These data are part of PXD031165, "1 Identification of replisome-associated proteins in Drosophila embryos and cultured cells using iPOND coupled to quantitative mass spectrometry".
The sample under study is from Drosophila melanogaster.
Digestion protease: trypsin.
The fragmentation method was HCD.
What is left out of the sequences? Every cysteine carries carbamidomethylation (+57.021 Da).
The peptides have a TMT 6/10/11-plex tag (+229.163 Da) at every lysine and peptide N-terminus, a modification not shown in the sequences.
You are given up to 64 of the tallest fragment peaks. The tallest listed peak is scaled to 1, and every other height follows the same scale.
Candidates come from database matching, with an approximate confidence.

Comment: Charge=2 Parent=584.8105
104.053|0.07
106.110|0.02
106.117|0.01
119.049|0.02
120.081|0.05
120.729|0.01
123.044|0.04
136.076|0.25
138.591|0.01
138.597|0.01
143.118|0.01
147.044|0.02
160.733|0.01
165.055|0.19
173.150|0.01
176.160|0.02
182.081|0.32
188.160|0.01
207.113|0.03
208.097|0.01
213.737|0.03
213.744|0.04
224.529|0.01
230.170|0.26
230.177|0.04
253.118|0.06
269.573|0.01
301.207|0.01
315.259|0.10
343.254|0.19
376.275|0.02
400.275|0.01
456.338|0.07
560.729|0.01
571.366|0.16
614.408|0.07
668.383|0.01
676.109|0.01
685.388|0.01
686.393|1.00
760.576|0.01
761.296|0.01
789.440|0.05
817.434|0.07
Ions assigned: 104.05 -> Imm-M; 136.08 -> Imm-Y; 182.08 -> y1; 230.17 -> tag ion; 253.12 -> y2; 315.26 -> a1; 343.25 -> b1; 456.34 -> b2; 571.37 -> b3; 668.38 -> b4-H2O; 686.39 -> b4; 789.44 -> a5; 817.43 -> b5
Plausible peptides:
#1 LIDDMVAY (99%)
Formula: C50[13C]4H86N9[15N]O16S
Precursor mass error: +1.4 ppm
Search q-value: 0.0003
Observed mass: 1167.606 Da